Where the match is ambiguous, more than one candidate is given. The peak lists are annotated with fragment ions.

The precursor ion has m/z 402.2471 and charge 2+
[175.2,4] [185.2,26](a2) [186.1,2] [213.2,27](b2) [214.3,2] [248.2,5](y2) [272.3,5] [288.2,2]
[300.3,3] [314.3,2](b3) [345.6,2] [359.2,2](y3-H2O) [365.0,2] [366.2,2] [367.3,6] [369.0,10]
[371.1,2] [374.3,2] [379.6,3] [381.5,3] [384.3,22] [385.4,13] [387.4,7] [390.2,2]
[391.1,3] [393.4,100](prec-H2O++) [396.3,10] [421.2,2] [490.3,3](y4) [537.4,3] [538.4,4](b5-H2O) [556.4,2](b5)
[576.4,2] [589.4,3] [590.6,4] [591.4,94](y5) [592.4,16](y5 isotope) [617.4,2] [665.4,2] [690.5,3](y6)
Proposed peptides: {"IVTLETK": "very likely"}
Modified residues: none
Chemical formula: C36H66N8O12
Monoisotopic mass: 802.4800 Da
Precursor mass error: -0.5 ppm
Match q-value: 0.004
Protein match: Small conductance calcium-activated potassium channel protein 2 (Kcnn2, P58390)
Position in protein: 767-773
Taxon: Mus musculus
Neutral mass: 802.480 Da

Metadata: Sample species: Mus musculus. Sample conditions: strain: C57BL/6; material: brain cortex. Proteolysis: trypsin. The peptide ions were fragmented by CID; the mass spectrometer was Orbitrap Fusion Lumos. Fragment masses are of low resolution, good to about 0.5 m/z.